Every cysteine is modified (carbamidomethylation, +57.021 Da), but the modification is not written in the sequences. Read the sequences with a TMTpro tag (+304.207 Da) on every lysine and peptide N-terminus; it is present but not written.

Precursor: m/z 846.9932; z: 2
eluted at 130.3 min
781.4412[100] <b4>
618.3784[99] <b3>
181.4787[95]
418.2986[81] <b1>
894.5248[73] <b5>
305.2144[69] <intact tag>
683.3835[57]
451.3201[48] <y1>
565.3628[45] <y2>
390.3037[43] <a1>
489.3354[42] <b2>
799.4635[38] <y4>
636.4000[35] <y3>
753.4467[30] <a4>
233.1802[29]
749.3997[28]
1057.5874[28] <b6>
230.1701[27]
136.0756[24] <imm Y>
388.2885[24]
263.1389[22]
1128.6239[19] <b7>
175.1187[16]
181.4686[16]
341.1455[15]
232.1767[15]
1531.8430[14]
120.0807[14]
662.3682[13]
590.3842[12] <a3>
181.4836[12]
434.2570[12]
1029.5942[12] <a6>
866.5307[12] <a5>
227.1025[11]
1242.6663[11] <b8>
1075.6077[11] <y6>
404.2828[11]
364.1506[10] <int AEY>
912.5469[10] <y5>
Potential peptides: {"LAEYLYANK": "high"}
Mods: only the fixed ones; Precursor error: -1.5 ppm; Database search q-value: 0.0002; Protein match: NAD-dependent malic enzyme, mitochondrial (Me2, Q99KE1); Location: 530-538; Taxon: Mus musculus; Observed mass: 1691.972 Da

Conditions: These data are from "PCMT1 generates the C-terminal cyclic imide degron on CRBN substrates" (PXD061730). Organisms in this study: Homo sapiens and Mus musculus. Conditions of this sample: run type: fraction series; material: hippocampus; tmt channels: wild type and Crbn knockout mice (4 each); fraction: 4. The protease here was trypsin. Acquisition: HCD on Orbitrap Eclipse.